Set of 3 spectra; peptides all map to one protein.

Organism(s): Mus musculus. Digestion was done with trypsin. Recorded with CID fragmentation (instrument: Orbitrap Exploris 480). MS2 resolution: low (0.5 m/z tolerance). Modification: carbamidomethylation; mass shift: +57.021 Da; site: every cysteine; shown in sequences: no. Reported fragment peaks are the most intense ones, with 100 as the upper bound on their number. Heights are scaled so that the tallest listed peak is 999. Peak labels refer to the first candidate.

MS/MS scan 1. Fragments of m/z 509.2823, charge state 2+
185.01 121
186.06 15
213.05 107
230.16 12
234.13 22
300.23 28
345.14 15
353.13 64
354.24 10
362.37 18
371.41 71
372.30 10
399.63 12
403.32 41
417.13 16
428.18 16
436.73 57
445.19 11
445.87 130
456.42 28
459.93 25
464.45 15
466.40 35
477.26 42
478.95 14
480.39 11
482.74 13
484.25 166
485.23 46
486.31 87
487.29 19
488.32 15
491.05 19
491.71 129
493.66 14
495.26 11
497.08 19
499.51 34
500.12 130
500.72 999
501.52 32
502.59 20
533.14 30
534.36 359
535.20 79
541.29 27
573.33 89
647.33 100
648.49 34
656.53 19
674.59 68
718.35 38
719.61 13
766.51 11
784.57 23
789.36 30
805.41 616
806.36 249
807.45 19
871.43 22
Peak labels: 234.13 [y2], 477.26 [y4], 534.36 [y5], 647.33 [y6], 718.35 [y7], 805.41 [y8], 403.32 [y8++], 459.93 [y9++], 213.05 [b2], 300.23 [b3], 484.25 [b5], 541.29 [b6], 784.57 [b8], 871.43 [b9], 353.13 [b4-H2O], 466.40 [b5-H2O], 500.12 [precursor-H2O++], 354.24 [b4-H2O M+1], 485.23 [b5 M+1], 535.20 [y5 M+1], 648.49 [y6 M+1], 806.36 [y8 M+1]
Suggested sequence: VISALGDQSK
Reliability: very high
Also possible: none found

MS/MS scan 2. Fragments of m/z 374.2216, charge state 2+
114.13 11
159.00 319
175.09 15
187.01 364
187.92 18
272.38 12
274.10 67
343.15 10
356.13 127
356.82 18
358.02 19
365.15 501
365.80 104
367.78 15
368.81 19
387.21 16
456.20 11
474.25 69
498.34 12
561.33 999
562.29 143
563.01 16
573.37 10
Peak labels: 175.09 [y1], 561.33 [y5], 187.01 [b2], 159.00 [a2], 365.15 [precursor-H2O++], 562.29 [y5 M+1]
Suggested sequence: SVSSIVR
Reliability: very high
Also possible: none found

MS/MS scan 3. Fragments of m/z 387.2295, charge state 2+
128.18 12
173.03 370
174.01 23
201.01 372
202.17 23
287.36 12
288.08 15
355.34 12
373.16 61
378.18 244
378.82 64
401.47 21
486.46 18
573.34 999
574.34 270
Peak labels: 373.16 [y3], 573.34 [y5], 201.01 [b2], 173.03 [a2], 378.18 [precursor-H2O++], 574.34 [y5 M+1]
Suggested sequence: TVSLPTR
Reliability: high
Also possible: none found

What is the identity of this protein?
Kinesin-like protein KIF21B (Kif21b, Q9QXL1).